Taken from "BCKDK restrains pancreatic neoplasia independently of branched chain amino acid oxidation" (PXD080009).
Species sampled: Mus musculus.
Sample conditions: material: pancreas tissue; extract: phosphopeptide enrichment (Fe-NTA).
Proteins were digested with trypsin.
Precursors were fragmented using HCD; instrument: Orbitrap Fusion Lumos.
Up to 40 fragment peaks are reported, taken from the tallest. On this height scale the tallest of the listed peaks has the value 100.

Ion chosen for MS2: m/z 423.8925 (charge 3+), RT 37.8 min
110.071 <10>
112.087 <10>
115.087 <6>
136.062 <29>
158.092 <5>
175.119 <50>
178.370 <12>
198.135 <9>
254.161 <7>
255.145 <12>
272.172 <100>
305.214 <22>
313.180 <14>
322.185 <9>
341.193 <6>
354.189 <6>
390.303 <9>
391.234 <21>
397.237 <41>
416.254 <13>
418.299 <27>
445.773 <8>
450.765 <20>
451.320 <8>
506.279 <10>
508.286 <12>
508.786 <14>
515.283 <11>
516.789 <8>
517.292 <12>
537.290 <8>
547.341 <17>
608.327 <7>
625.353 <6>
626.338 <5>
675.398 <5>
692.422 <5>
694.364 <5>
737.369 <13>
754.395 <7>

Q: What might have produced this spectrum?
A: [TMTpro]-LEAGRS[Phospho]PR
Estimated confidence: very high

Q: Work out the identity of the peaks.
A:
  175.119 y_1
  272.172 y_2
  418.299 b_1
  547.341 b_2
  675.398 b_4
  416.254 b_5^2
  158.092 y_1-NH3
  254.161 y_2-H2O
  255.145 y_2-NH3
  341.193 y_3-H3PO4
  625.353 y_6-H3PO4
  313.180 y_6-H3PO4^2
  754.395 y_7-H3PO4
  450.765 b_6-H3PO4^2
  390.303 a_1
  391.234 parent-H3PO4^3
  112.087 R-NH3 immonium
  305.214 whole tag

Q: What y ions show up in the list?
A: y1 and y2.

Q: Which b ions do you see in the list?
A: b1, b2, b4 and b5.

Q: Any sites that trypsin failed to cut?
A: The count is 1, after R5.